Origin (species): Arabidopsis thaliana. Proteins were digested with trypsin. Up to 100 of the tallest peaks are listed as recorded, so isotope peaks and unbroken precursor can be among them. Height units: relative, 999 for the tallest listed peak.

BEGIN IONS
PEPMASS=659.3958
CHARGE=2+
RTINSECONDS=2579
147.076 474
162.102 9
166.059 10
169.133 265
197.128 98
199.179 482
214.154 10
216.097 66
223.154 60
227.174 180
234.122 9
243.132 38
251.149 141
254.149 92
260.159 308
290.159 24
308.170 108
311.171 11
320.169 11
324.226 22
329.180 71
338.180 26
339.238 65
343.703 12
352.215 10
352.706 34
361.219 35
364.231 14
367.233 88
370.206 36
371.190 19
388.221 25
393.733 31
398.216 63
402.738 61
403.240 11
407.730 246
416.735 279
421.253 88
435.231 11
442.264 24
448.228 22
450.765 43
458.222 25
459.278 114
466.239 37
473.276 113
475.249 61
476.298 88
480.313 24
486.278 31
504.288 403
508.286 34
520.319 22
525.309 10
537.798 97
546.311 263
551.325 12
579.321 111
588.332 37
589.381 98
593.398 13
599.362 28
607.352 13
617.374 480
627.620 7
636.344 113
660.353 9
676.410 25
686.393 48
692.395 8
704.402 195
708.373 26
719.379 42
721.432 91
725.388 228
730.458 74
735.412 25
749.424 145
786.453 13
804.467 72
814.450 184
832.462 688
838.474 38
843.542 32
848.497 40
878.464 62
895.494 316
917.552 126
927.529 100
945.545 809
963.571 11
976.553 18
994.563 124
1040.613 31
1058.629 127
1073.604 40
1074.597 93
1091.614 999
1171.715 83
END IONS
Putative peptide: ILPVGIHISQLQ
Conf.: 99%
Alternatives: none
Modified residues: none
Theoretical neutral mass: 1316.7816 Da
Precursor error: -3.5 ppm
Explained intensity: 59%
Cleavages seen: 10 of 11
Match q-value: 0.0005
From protein: Alpha,alpha-trehalose-phosphate synthase [UDP-forming] 5 (TPS5, O23617)
Position in protein: 301-312
Identified fragments: 147.076 [y1], 169.133 [internal PV-28], 197.128 [internal PV], 199.179 [a2], 216.097 [internal SQ], 223.154 [internal IH-28], 227.174 [b2], 243.132 [y2-17], 251.149 [internal IH], 254.149 [internal PVG], 260.159 [y2], 308.170 [internal GIH], 311.171 [internal ISQ-18], 320.169 [internal HIS-18], 324.226 [b3], 329.180 [internal ISQ], 338.180 [internal HIS], 364.231 [internal IHI], 367.233 [internal LPVG], 370.206 [y3-18], 371.190 [y3-17], 388.221 [y3], 421.253 [internal GIHI], 442.264 [internal ISQL], 458.222 [y4-17], 466.239 [internal HISQ], 475.249 [y4], 480.313 [b5], 504.288 [internal PVGIH], 537.798 [y10-17^2+], 546.311 [y10^2+], 588.332 [y5], 593.398 [b6], 617.374 [internal PVGIHI], 725.388 [y6], 730.458 [b7], 838.474 [y7], 843.542 [b8], 878.464 [y8-17], 895.494 [y8], 976.553 [y9-18], 994.563 [y9], 1040.613 [b10-18], 1058.629 [b10], 1073.604 [y10-18], 1074.597 [y10-17], 1091.614 [y10], 1171.715 [b11]